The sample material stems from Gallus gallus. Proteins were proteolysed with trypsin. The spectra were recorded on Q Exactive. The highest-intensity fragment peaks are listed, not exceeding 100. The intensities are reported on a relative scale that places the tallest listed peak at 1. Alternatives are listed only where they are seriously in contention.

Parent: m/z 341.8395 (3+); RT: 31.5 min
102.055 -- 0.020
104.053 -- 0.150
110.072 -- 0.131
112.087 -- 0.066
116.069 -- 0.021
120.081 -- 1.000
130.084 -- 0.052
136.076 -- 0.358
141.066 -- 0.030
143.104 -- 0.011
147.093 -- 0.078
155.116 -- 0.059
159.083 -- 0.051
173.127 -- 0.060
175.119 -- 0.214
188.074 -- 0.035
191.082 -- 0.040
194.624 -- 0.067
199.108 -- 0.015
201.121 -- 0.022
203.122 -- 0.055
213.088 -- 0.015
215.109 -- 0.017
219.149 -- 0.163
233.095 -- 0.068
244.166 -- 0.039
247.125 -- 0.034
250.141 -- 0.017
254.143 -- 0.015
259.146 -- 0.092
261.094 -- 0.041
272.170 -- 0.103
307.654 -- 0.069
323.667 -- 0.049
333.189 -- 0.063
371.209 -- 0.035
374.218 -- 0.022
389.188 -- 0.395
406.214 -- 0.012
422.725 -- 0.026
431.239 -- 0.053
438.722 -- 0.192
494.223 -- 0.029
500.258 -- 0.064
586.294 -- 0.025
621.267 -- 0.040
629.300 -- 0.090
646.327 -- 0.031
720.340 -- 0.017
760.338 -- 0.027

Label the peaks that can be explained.
- y1, 175.119
- y3²⁺, 194.624
- y4²⁺, 259.146
- y5, 646.327
- y5²⁺, 323.667
- y6²⁺, 389.188
- y7²⁺, 438.722
- y4-NH3, 500.258
- y4-H2O²⁺, 250.141
- y5-NH3, 629.300
- y6-NH3, 760.338
- a2, 219.149
- E immonium, 102.055
- M immonium, 104.053
- R-NH3 immonium, 112.087
- F immonium, 120.081

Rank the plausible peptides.
#1 FVMEEGRR | 99%

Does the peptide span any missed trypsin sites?
Missed sites: 1, after R7.

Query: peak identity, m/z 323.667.
The ion observed at m/z 323.667 is y5²⁺. It represents the last 5 residues (EEGRR), charge 2+.

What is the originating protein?
Fructose-1,6-bisphosphatase 1 (FBP1, A0A8V0Y0D1), residues 17 to 24.

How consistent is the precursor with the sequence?
Taking 341.8395 as the calculated m/z, the error equals -0.1 ppm.